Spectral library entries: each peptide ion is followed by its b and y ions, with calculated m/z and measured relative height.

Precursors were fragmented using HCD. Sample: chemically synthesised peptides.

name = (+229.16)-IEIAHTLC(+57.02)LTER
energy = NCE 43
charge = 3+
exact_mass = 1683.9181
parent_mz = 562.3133
    472.297 (100.0) "b2+"
    656.418 (83.0) "b4+"
    585.381 (68.0) "b3+"
    175.119 (36.0) "y1+"
    678.324 (28.0) "y5+"
    343.254 (22.0) "b1+"
    791.408 (22.0) "y6+"
    892.456 (21.0) "y7+"
    397.242 (15.0) "b5++"
    518.293 (13.0) "y4+"
    447.766 (11.0) "b6++"
    405.209 (10.0) "y3+"
    304.162 (4.0) "y2+"
    1029.515 (3.0) "y8+"
    504.308 (2.0) "b7++"
    515.261 (1.0) "y8++"
    1100.552 (1.0) "y9+"
//

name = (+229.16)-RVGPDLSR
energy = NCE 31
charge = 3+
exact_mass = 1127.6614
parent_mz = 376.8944
    377.724 (100.0) "b5++"
    375.235 (53.0) "y3+"
    490.262 (41.0) "y4+"
    175.119 (24.0) "y1+"
    294.161 (24.0) "y5++"
    587.315 (21.0) "y5+"
    477.782 (17.0) "b7++"
    262.151 (15.0) "y2+"
    644.336 (14.0) "y6+"
    193.639 (13.0) "b1++"
    434.266 (13.0) "b6++"
    271.684 (6.0) "b3++"
    743.405 (6.0) "y7+"
    322.672 (3.0) "y6++"
    320.211 (2.0) "b4++"
    386.271 (2.0) "b1+"
    754.441 (2.0) "b5+"
    243.174 (1.0) "b2++"
//

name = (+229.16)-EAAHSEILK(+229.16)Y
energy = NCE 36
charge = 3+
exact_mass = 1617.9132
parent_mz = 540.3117
    501.287 (100.0) "b3+"
    652.423 (61.0) "y3+"
    539.339 (55.0) "y2+"
    427.714 (52.0) "b6++"
    319.677 (43.0) "b4++"
    363.193 (35.0) "b5++"
    765.507 (27.0) "y4+"
    430.250 (22.0) "b2+"
    981.582 (20.0) "y6+"
    894.550 (15.0) "y5+"
    638.346 (14.0) "b4+"
    484.256 (12.0) "b7++"
    854.421 (7.0) "b6+"
    359.213 (4.0) "b1+"
    540.798 (3.0) "b8++"
    725.378 (3.0) "b5+"
    559.824 (2.0) "y7++"
    967.505 (2.0) "b7+"
    182.081 (1.0) "y1+"
    1080.589 (1.0) "b8+"
//

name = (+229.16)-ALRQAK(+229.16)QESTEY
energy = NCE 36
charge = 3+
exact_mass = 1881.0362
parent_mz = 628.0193
    182.081 (100.0) "y1+"
    769.488 (52.1) "b5+"
    285.700 (50.0) "b3++"
    414.291 (50.0) "b2+"
    735.943 (50.0) "b9++"
    301.207 (45.8) "b1+"
    692.427 (45.8) "b8++"
    786.467 (39.6) "b10++"
    850.988 (39.6) "b11++"
    563.877 (35.4) "b6++"
    791.425 (33.3) "y11++"
    570.393 (25.0) "b3+"
    1113.562 (20.8) "y7+"
    1312.658 (18.8) "y9+"
    734.883 (14.6) "y10++"
    1184.600 (14.6) "y8+"
    349.729 (10.4) "b4++"
    311.124 (6.2) "y2+"
    412.171 (6.2) "y3+"
//

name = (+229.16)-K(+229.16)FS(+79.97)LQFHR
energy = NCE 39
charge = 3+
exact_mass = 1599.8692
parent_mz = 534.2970
    175.119 (100.0) "y1+"
    294.218 (22.0) "b1++"
    367.752 (16.0) "b2++"
    700.389 (12.0) "y5+"
    459.246 (11.0) "y3+"
    587.305 (7.0) "y4+"
    312.178 (6.0) "y2+"
    571.822 (4.0) "b5++"
    587.428 (3.0) "b1+"
    734.497 (2.0) "b2+"
//

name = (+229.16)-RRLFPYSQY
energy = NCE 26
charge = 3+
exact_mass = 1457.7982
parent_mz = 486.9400
    639.369 (100.0) "b8++"
    575.340 (45.0) "b7++"
    182.081 (30.0) "y1+"
    531.824 (25.0) "b6++"
    401.766 (4.0) "b4++"
    450.292 (3.0) "b5++"
    310.140 (2.0) "y2+"
    328.232 (1.0) "b3++"
//

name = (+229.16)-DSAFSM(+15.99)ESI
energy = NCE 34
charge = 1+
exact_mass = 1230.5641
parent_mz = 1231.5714
    503.266 (100.0) "b3+"
    650.335 (82.0) "b4+"
    737.367 (62.0) "b5+"
    345.197 (61.0) "b1+"
    432.229 (51.0) "b2+"
    1013.445 (7.0) "b7+"
    884.402 (6.0) "b6+"
    1100.477 (4.0) "b8+"
    219.134 (2.0) "y2+"
    495.212 (1.0) "y4+"
//

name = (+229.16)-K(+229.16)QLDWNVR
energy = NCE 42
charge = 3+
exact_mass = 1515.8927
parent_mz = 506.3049
    472.302 (100.0) "b4++"
    175.119 (66.0) "y1+"
    574.310 (65.0) "y4+"
    294.218 (16.0) "b1++"
    358.247 (16.0) "b2++"
    622.364 (12.0) "b6++"
    274.187 (8.0) "y2+"
    930.479 (8.0) "y7+"
    689.337 (7.0) "y5+"
    388.230 (6.0) "y3+"
    414.789 (6.0) "b3++"
    565.342 (6.0) "b5++"
    587.428 (5.0) "b1+"
    943.598 (4.0) "b4+"
    671.898 (3.0) "b7++"
    802.421 (3.0) "y6+"
    715.487 (2.0) "b2+"
//

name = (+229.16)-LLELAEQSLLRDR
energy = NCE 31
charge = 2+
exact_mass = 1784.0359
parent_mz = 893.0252
    175.119 (100.0) "y1+"
    343.254 (27.0) "b1+"
    585.381 (26.0) "b3+"
    805.969 (26.0) "b12++"
    456.338 (16.0) "b2+"
    898.545 (15.0) "b6+"
    290.146 (11.0) "y2+"
    887.506 (11.0) "y7+"
    698.465 (9.0) "b4+"
    1610.932 (9.0) "b12+"
    769.502 (8.0) "b5+"
    1200.670 (4.0) "y10+"
    600.838 (3.0) "y10++"
    1016.548 (3.0) "y8+"
    1087.585 (2.0) "y9+"
    1113.635 (2.0) "b8+"
    446.247 (1.0) "y3+"
    672.415 (1.0) "y5+"
//

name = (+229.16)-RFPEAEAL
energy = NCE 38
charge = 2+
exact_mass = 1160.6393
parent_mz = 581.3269
    480.261 (100.0) "b6++"
    380.221 (36.0) "b4++"
    515.780 (33.0) "b7++"
    132.102 (22.0) "y1+"
    203.139 (21.0) "y2+"
    959.515 (18.0) "b6+"
    415.740 (15.0) "b5++"
    386.271 (11.0) "b1+"
    759.435 (10.0) "b4+"
    830.472 (8.0) "b5+"
    533.340 (4.0) "b2+"
    1030.552 (4.0) "b7+"
    629.314 (3.0) "y6+"
    776.383 (1.0) "y7+"
//